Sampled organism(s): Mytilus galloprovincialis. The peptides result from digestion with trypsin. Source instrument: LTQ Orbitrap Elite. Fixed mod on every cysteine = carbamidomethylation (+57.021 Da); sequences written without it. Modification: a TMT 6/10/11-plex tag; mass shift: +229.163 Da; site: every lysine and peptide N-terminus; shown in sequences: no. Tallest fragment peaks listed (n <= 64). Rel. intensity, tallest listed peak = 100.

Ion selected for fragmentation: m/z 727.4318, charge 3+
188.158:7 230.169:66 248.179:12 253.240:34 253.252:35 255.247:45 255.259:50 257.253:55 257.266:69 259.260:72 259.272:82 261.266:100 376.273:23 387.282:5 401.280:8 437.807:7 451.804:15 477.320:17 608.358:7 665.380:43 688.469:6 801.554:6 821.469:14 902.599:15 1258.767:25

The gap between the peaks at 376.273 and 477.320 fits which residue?
The observed gap, 101.047, agrees with the residue mass of threonine (T), 101.048.

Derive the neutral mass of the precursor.
Applying (m/z − 1.00728) × 3 yields 2179.274 Da.

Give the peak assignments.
[(376.273, "y1"), (477.320, "y2"), (608.358, "y3"), (665.380, "y4"), (821.469, "y6"), (688.469, "b2"), (801.554, "b3"), (401.280, "b3^2+"), (902.599, "b4"), (451.804, "b4^2+"), (1258.767, "b7"), (230.169, "whole tag")]

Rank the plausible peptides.
KTLTIQDTGVGMTK [confident]